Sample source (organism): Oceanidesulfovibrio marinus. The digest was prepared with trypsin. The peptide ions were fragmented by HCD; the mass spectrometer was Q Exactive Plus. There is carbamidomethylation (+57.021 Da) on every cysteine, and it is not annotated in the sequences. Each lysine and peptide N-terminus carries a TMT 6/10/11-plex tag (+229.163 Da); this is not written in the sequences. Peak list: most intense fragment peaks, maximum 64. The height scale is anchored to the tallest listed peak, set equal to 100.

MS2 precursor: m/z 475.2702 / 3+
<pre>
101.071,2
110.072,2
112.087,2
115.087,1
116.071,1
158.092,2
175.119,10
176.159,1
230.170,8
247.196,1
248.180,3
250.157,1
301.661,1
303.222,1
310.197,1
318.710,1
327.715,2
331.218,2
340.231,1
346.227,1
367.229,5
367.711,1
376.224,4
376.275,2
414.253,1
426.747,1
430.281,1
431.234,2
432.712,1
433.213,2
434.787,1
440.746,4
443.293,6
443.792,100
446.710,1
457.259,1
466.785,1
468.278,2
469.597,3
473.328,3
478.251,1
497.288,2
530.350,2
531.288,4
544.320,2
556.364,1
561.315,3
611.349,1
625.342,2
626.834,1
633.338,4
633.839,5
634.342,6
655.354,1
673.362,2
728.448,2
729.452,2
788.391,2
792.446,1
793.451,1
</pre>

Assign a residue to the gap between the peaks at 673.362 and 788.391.
The separation is 115.029, consistent with aspartate (D) at residue mass 115.027.

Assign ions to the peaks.
101.07: immonium Q | 110.07: immonium H | 112.09: immonium R-NH3 | 158.09: y1-NH3 | 175.12: y1 | 230.17: intact tag | 310.20: b3-NH3 2+ | 318.71: b3 2+ | 367.23: b1 | 367.71: b4-NH3 2+ | 376.22: b4 2+ | 431.23: y3 | 440.75: b5 2+ | 469.60: p-NH3 3+ | 497.29: b6 2+ | 544.32: y4 | 561.32: b7 2+ | 625.34: b8 2+ | 655.35: y5-H2O | 673.36: y5 | 788.39: y6

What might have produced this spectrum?
HIRDELQQR (0.99)